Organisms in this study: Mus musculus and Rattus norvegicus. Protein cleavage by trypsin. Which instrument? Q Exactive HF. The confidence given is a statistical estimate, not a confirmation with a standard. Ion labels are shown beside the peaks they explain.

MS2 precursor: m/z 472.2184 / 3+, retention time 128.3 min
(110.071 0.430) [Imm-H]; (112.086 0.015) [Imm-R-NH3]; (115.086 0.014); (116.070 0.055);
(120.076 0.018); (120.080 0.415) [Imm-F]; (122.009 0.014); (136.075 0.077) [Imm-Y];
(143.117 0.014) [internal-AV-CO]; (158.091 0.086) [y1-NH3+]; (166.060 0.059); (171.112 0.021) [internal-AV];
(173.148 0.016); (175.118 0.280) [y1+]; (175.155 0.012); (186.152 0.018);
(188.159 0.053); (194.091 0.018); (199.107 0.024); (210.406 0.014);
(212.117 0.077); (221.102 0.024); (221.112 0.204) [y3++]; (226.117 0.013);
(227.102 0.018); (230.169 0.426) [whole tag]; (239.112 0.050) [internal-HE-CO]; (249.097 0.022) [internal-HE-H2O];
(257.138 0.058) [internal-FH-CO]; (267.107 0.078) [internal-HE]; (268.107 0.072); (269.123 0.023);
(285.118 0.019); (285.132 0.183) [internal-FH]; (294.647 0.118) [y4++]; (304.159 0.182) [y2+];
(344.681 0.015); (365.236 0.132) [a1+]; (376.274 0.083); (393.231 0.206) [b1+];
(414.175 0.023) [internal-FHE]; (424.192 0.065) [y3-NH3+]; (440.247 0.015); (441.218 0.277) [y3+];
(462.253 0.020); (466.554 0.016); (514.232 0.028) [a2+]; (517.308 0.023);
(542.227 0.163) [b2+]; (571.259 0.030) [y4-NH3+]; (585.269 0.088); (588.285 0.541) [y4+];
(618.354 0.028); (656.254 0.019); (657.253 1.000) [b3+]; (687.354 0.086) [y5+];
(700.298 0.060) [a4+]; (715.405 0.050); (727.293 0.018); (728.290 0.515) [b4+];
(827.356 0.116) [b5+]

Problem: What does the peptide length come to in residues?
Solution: It contains 9 residues.

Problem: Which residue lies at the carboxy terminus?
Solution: Arginine, written R.

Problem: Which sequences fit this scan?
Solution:
- [TMT6plex]-YC[Methylthio]DAVFHER (confidence 99%)

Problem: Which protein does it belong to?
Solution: Transcriptional repressor CTCF (Ctcf, Q61164, Mus musculus), residues 471 to 479; the same sequence is also encoded elsewhere (other genes: 1).

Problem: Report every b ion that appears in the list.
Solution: b1, b2, b3, b4 and b5.

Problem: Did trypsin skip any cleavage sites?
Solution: No missed sites.